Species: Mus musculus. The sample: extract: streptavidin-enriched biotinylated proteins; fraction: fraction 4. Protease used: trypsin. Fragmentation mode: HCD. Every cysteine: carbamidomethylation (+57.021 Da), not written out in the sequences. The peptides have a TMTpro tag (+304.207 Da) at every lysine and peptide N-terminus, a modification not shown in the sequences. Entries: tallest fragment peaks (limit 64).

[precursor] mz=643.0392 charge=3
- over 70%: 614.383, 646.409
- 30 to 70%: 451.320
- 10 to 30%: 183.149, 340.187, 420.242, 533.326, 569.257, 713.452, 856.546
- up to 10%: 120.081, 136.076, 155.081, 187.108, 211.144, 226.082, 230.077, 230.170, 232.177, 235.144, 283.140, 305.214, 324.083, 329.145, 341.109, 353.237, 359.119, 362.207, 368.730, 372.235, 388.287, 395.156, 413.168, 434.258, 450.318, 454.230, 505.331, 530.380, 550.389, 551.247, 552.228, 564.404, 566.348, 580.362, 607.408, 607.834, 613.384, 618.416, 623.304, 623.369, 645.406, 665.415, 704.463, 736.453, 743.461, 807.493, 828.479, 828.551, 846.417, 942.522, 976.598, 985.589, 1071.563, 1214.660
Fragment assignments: 136.076 (immonium Y), 183.149 (internal LP-CO), 211.144 (internal LP), 230.077 (internal ND), 305.214 (whole tag), 329.145 (internal NDV), 340.187 (internal PIE), 341.109 (internal END-H2O), 359.119 (internal END), 420.242 (b1), 451.320 (y1), 454.230 (internal PIEN), 505.331 (a2), 533.326 (b2), 569.257 (internal PIEND), 614.383 (y2), 618.416 (a3), 646.409 (b3), 713.452 (y3), 743.461 (b4), 828.479 (y4), 828.551 (a5), 856.546 (b5), 942.522 (y5), 985.589 (b6), 1071.563 (y6), 1214.660 (b8)
Ranked matches:
1. DLLPIENDVYK | 0.99
PTMs: only the fixed ones; Chemical formula: C76[13C]14H145N15[15N]4O26; Precursor mass error: -0.1 ppm; Backbone bonds with an ion: 10 of 10; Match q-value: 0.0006; Taxon: Mus musculus; Neutral mass: 1926.096 Da; Order not fixed by the main ion series: none